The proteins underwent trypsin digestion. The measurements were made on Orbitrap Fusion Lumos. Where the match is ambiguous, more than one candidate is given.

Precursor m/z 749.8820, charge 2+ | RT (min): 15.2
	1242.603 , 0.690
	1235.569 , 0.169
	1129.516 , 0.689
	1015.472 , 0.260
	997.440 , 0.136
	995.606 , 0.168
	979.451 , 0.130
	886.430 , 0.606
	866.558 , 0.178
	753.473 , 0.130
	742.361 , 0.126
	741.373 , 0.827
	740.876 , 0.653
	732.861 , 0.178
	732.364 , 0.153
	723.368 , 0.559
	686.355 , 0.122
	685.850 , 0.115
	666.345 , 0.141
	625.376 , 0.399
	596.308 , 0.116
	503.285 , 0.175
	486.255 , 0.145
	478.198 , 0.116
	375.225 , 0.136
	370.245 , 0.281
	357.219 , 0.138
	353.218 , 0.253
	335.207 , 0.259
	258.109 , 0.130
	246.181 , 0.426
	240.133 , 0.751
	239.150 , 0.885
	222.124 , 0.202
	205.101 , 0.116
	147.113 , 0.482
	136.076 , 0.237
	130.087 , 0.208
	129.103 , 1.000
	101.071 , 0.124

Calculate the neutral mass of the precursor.
With 1.00728 as the proton mass, (m/z − 1.00728) × 2 = 1497.749 Da.

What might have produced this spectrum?
QKLNEYGYQEVK
Probability correct: 99%

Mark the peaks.
147.113 (y(1)+), 246.181 (y(2)+), 375.225 (y(3)+), 503.285 (y(4)+), 666.345 (y(5)+), 723.368 (y(6)+), 886.430 (y(7)+), 1015.472 (y(8)+), 1129.516 (y(9)+), 1242.603 (y(10)+), 685.850 (y(11)++), 370.245 (b(3)+), 129.103 (y(1)-H2O+), 130.087 (y(1)-NH3+), 486.255 (y(4)-NH3+), 239.150 (b(2)-H2O+), 240.133 (b(2)-NH3+), 353.218 (b(3)-NH3+), 596.308 (b(5)-NH3+), 979.451 (b(8)-NH3+), 1235.569 (b(10)-H2O+), 101.071 (a(1)+), 740.876 (precursor-H2O++), 741.373 (precursor-NH3++), 258.109 (int. QE), 136.076 (immonium Y), 686.355 (y(11)++ isotope)

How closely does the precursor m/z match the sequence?
The calculated m/z comes out at 749.8805, for an error of +2.1 ppm.

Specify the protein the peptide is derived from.
Threonine--tRNA ligase (thrS, Q9KMN7), residues 284 to 295.

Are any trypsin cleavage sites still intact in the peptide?
1 missed, following K2.